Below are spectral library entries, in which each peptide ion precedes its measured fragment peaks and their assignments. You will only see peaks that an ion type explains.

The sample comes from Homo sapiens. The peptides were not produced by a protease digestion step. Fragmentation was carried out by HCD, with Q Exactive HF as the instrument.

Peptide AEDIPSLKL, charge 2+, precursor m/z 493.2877
316.117 [999] = b3+,
86.098 [944] = imm(L/I),
173.094 [883] = a2+,
557.371 [859] = y5+,
201.089 [712] = b2+,
70.066 [607] = imm(P),
102.056 [364] = imm(E),
260.199 [354] = y2+,
173.130 [347] = int(SL-CO),
132.103 [344] = y1+,
201.125 [322] = int(SL),
426.274 [286] = int(PSLK),
298.179 [229] = int(IPS),
280.168 [214] = int(IPS-H2O),
242.188 [190] = y2-H2O+,
785.484 [183] = y7+,
185.094 [149] = int(PS),
670.459 [132] = y6+,
84.082 [126] = imm(K-NH3),
245.079 [115] = int(ED),
84.046 [108] = imm(E-H2O),
167.083 [85] = int(PS-H2O),
183.151 [83] = int(IP-CO),
373.285 [83] = y3+,
539.360 [75] = y5-H2O+,
279.189 [67] = y5++,
460.317 [66] = y4+,
211.145 [55] = int(IP),
298.105 [48] = b3-H2O+,
229.120 [47] = int(DI)
Confidence: near certain, 99%